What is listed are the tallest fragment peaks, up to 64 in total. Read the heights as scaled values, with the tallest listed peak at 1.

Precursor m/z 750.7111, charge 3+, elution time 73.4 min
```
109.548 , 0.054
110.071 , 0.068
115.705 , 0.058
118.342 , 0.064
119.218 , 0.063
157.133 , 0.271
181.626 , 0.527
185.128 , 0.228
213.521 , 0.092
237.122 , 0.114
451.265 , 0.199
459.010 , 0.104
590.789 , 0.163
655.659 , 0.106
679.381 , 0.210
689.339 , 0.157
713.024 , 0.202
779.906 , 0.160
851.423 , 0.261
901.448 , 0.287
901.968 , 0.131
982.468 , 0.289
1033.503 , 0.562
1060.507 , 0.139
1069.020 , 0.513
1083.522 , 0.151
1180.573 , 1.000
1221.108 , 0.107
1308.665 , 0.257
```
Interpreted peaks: 1180.573 -> y_10, 1033.503 -> y_17^2, 1069.020 -> y_18^2, 982.468 -> y_8, 901.448 -> y_15^2, 157.133 -> a_2, 851.423 -> y_7, 1308.665 -> y_11, 185.128 -> b_2, 679.381 -> y_5, 451.265 -> y_3, 590.789 -> y_10^2, 779.906 -> y_13^2, 689.339 -> y_17^3, 1083.522 -> y_9, 1060.507 -> y_18-NH3^2, 655.659 -> y_16^3, 110.071 -> imm H
ID: IATYNEHLKPTMGDIDLYR
ID confidence: confident, 99%
Could also be: n/a
Calculated mass: 2249.1151 Da | Intensity explained: 77% | Cleavages seen: 12 of 18 | Neutral mass: 2249.111 Da | Cleavage: one end was not made by the enzyme

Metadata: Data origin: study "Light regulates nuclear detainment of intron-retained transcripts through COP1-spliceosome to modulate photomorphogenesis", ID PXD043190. Taxonomy: Arabidopsis thaliana. Recorded for this sample: genotype: DCS3 overexpression (HA tag); treatment: immunoprecipitation bait DCS3 (HA tag). Proteins were digested with trypsin. Measured on Orbitrap Fusion (HCD).